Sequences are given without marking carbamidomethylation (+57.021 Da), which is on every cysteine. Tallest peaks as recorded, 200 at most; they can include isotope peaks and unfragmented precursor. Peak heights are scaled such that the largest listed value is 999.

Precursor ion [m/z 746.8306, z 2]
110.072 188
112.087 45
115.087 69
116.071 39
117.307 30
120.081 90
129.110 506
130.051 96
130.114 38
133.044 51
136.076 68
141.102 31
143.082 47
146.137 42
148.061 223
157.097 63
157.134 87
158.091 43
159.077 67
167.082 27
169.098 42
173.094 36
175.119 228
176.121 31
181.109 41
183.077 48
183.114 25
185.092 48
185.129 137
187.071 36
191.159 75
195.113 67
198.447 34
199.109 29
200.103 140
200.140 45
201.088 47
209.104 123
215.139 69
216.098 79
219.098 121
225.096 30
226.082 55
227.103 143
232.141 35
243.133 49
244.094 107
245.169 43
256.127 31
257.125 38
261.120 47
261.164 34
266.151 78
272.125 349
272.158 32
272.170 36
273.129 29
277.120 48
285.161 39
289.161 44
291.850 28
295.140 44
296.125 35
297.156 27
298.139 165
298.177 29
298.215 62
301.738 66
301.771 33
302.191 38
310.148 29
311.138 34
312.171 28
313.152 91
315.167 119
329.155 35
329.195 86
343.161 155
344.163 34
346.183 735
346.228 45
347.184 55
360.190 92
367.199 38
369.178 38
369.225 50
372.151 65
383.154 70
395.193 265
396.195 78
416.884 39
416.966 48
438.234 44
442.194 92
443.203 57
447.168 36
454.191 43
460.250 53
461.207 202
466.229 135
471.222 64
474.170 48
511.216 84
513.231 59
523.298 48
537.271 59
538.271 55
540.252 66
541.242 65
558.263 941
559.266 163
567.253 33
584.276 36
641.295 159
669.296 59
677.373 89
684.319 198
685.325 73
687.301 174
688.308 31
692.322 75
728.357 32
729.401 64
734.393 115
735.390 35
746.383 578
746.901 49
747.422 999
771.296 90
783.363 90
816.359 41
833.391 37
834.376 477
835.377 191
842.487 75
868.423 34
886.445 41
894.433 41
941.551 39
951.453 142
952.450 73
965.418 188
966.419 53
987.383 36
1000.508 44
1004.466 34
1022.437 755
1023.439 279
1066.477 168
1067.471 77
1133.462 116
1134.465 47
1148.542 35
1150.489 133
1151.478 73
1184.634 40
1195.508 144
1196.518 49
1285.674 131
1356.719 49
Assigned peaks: y1 +R (175.119), y2 +G (232.141), y3 +G (289.161), y4 +G (346.183), y5 +D (461.207), y6 +P (558.263), y7 +E (687.301), y8 +F (834.376), y9 +M (965.418), y10 +G (1022.437), y11 +Q (1150.489), b2 +VG (157.097), b3 +D (272.125), b4 +A (343.161), b5 +Q (471.222), y1-NH3 (158.091), y4-NH3 (329.155), y5-H2O (443.203), y6-H2O (540.252), y6-NH3 (541.242), y7-H2O (669.296), y8-H2O (816.359), y11-NH3 (1133.462), b5-NH3 (454.191), b6-NH3 (511.216), a4 (315.167), int DA-CO (159.077), int DA (187.071), int EP-CO (199.109), int AQ (200.103), int EP (227.103), int GDA (244.094), int AQG (257.125), int FE (277.120), int GDAQ (372.151), immonium R-NH3 (112.087), immonium F (120.081), y1 isotope (176.121), b3 isotope (273.129), b4 isotope (344.163), y4 isotope (347.184), y6 isotope (559.266), y7 isotope (688.308), y8 isotope (835.377), y9 isotope (966.419), y10 isotope (1023.439), y11-NH3 isotope (1134.465)
Shortlist:
1. VGDAQGMFEPDGGGR	99%
Molecular formula: C61H93N19O23S | Precursor mass error: +3.6 ppm | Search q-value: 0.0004 | From protein: Sodium/calcium exchanger 2 (SLC8A2, Q9UPR5) | Position in protein: 487-501 | Protein's organism: Homo sapiens

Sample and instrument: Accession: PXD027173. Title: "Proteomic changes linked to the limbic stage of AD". The biological source of the sample is Homo sapiens. The protein sample was treated with trypsin for digestion. Precursors were fragmented using HCD; instrument: Q Exactive HF.